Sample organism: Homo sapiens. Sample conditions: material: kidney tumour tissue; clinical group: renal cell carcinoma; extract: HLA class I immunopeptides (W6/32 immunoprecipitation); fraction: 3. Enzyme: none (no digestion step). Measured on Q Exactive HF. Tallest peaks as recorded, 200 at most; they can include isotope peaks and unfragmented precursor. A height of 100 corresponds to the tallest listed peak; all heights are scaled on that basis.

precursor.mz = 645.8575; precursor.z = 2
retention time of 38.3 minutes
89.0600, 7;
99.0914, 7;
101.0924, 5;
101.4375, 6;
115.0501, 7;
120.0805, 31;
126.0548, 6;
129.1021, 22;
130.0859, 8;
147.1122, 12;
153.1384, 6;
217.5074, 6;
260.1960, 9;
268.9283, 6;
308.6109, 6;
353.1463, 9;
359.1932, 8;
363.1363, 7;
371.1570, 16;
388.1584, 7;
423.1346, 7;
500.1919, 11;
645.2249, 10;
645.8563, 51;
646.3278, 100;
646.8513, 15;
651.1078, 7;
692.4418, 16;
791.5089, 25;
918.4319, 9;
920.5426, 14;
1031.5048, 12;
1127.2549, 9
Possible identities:
1) (pyro)-QTSAEVYRILK (confident)
Modifications: cyclisation to pyroglutamate on the N-terminus
Calculated monoisotopic mass: 1289.6980 Da
Precursor mass error: +1.9 ppm
Bonds covered: 6 of 10
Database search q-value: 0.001
Protein match: Glycerol-3-phosphate dehydrogenase 1-like protein (GPD1L, Q8N335)
Location: 303-313
Taxon: Homo sapiens
Precursor neutral mass: 1289.700 Da
Fragment annotation:
147.1122 y1
260.1960 y2
692.4418 y5
791.5089 y6
920.5426 y7
371.1570 b4
500.1919 b5
918.4319 b8
1031.5048 b9
129.1021 y1-H2O
130.0859 y1-NH3
353.1463 b4-H2O
645.8563 p^2